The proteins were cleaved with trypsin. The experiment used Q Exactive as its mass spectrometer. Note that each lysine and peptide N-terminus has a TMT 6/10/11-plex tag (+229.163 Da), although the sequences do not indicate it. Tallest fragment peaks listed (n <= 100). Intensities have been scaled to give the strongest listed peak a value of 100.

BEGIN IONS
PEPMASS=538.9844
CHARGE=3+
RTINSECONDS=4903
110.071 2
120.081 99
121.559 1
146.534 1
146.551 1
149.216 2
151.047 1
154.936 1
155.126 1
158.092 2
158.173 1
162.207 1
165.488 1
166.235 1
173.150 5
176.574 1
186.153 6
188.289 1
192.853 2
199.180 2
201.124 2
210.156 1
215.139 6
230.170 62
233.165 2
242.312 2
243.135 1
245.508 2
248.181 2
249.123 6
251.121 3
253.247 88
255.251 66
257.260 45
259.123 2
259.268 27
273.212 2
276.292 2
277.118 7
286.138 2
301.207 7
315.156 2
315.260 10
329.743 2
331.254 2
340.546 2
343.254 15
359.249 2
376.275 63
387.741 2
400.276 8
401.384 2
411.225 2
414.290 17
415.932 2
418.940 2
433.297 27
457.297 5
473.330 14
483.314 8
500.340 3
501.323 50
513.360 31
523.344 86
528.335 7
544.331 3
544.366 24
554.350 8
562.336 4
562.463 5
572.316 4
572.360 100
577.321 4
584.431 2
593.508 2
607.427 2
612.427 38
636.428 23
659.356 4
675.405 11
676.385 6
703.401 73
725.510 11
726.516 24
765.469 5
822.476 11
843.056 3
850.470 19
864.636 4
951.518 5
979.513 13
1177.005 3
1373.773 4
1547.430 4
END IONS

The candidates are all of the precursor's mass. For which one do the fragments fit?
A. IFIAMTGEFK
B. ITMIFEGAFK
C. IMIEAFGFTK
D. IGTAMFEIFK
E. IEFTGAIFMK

Answer: D
Matched ions (b and y): 3 for A, 3 for B, 2 for C, 11 for D and 3 for E.

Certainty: confident
Matched peaks:
120.081	imm. F
215.139	int. EI-CO
230.170	tag ion
243.135	int. EI
249.123	int. FE-CO
277.118	int. FE
315.260	a1
343.254	b1
359.249	y1-NH3
376.275	y1
400.276	b2
473.330	a3
483.314	b3-H2O
501.323	b3
523.344	y2
544.366	a4
554.350	b4-H2O
572.360	b4
636.428	y3
675.405	a5
703.401	b5
765.469	y4
822.476	a6
850.470	b6
951.518	a7
979.513	b7
Apparently also in the isolation window: AIVVLLVNEGK, 3+, precursor 538.35. Ions: b2 414.290, y2 433.297, b3 513.360, y3 562.336, b4 612.427, y4 676.385, b5 725.510